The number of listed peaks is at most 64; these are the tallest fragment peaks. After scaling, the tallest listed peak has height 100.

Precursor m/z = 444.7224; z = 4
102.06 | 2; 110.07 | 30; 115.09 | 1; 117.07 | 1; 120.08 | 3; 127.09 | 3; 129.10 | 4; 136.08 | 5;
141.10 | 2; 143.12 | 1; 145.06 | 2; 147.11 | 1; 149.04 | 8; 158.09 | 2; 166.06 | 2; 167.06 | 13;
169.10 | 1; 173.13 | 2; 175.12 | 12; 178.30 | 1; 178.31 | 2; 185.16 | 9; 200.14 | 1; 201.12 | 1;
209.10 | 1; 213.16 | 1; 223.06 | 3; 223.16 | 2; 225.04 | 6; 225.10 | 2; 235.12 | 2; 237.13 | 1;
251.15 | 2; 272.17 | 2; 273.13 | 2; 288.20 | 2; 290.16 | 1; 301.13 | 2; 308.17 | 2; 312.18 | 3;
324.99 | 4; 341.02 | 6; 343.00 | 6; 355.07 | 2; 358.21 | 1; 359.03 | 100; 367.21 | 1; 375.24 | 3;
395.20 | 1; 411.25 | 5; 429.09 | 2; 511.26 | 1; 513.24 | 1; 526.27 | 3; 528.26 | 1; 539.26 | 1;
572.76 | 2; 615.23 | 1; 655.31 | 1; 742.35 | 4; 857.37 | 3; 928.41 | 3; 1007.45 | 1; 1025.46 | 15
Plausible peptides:
1) LVGSSGIHPADSEDVHR	99%
Modifications: none | Formula: C74H118N24O27 | Bonds covered: 10 of 16 | Taxon: Scylla paramamosain | Observed mass: 1774.860 Da
Annotated peaks:
102.06 | 2 imm E; 110.07 | 30 imm H; 115.09 | 1 unknown; 117.07 | 1 unknown; 120.08 | 3 unknown; 127.09 | 3 unknown; 129.10 | 4 unknown; 136.08 | 5 unknown;
141.10 | 2 unknown; 143.12 | 1 unknown; 145.06 | 2 unknown; 147.11 | 1 unknown; 149.04 | 8 unknown; 158.09 | 2 y1-NH3; 166.06 | 2 unknown; 167.06 | 13 unknown;
169.10 | 1 unknown; 173.13 | 2 unknown; 175.12 | 12 y1; 178.30 | 1 unknown; 178.31 | 2 unknown; 185.16 | 9 a2; 200.14 | 1 unknown; 201.12 | 1 unknown;
209.10 | 1 unknown; 213.16 | 1 b2; 223.06 | 3 unknown; 223.16 | 2 unknown; 225.04 | 6 unknown; 225.10 | 2 unknown; 235.12 | 2 unknown; 237.13 | 1 unknown;
251.15 | 2 unknown; 272.17 | 2 unknown; 273.13 | 2 unknown; 288.20 | 2 unknown; 290.16 | 1 unknown; 301.13 | 2 unknown; 308.17 | 2 internal GIH; 312.18 | 3 y2;
324.99 | 4 unknown; 341.02 | 6 unknown; 343.00 | 6 unknown; 355.07 | 2 unknown; 358.21 | 1 unknown; 359.03 | 100 unknown; 367.21 | 1 unknown; 375.24 | 3 unknown;
395.20 | 1 internal SGIH; 411.25 | 5 y3; 429.09 | 2 unknown; 511.26 | 1 unknown; 513.24 | 1 y9^2; 526.27 | 3 y4; 528.26 | 1 unknown; 539.26 | 1 unknown;
572.76 | 2 y10-H2O^2; 615.23 | 1 internal PADSED; 655.31 | 1 y5; 742.35 | 4 y6; 857.37 | 3 y7; 928.41 | 3 y8; 1007.45 | 1 y9-H2O; 1025.46 | 15 y9

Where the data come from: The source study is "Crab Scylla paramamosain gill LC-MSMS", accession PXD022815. Sample source (organism): Scylla paramamosain. Label-free proteomics of mud crab gills to study responses to low (5 ppt) and high (33 ppt) salinity compared with 25 ppt control, after 6 hours and 10 days of exposure. Three individuals per group were sampled. The digesting enzyme was trypsin. MS instrument: Orbitrap Fusion Lumos | fragmentation: HCD.